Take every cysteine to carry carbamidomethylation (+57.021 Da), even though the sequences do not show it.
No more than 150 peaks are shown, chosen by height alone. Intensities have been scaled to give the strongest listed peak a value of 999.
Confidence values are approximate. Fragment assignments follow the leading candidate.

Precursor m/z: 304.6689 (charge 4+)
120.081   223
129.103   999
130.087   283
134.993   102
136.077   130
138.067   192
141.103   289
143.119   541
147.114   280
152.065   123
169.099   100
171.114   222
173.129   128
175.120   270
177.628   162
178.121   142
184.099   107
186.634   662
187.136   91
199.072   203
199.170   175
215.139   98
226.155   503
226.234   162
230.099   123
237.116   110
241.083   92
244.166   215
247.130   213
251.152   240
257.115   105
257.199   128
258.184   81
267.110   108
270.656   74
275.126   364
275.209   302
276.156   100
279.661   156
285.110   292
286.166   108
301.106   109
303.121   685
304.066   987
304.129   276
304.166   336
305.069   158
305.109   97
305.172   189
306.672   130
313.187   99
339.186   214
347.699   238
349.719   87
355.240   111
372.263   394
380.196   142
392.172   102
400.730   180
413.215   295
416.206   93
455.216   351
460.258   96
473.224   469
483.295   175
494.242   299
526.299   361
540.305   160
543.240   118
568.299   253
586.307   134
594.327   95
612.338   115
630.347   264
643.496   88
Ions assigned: 147.11 [y1], 275.21 [y2], 372.26 [y3], 186.63 [y3 2+], 251.15 [y4 2+], 630.35 [y5], 400.73 [y7 2+], 152.07 [b2 2+], 416.21 [b3], 473.22 [b4], 237.12 [b4 2+], 586.31 [b5], 129.10 [y1-H2O], 130.09 [y1-NH3], 257.20 [y2-H2O], 258.18 [y2-NH3], 355.24 [y3-NH3], 178.12 [y3-NH3 2+], 483.30 [y4-H2O], 612.34 [y5-H2O], 306.67 [y5-H2O 2+], 285.11 [b2-H2O], 455.22 [b4-H2O], 568.30 [b5-H2O], 138.07 [a1], 275.13 [a2], 143.12 [internal-LG-CO], 171.11 [internal-LG], 226.16 [internal-PK], 187.14 [y3 2+ M+1]
Putative IDs:
- [Formyl]-HHLGLEEPKK, favoured
Measured neutral mass: 1214.646 Da

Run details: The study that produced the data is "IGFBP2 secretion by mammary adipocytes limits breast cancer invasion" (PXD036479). Organism: Homo sapiens. The enzyme used for digestion was trypsin. Instrument: Q Exactive HF (fragmentation by HCD).